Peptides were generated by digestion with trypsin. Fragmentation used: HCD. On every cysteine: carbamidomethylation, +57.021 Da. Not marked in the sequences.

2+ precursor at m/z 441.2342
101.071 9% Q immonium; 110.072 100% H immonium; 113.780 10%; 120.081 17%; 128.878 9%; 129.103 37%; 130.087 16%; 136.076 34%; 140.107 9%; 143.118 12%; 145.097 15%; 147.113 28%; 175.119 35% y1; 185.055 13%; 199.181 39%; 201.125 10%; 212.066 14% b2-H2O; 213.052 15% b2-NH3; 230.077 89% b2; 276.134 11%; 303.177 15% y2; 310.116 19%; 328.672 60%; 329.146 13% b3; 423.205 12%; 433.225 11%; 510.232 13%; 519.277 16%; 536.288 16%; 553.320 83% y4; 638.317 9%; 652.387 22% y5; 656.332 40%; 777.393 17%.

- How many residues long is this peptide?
  The peptide is 7 residues long.

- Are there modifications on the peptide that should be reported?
  Modifications to report: none.

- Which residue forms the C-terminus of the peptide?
  R, that is, arginine.

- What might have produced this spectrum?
  DNVLHQR
Chance of being right: 90%

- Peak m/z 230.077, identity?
  m/z 230.077 is b2: the first 2 residues (DN), charge 1+.

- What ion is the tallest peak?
  The annotation at m/z 110.072 is H immonium, which stands for the immonium ion of histidine.

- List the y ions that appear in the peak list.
  y1, y2, y4 and y5.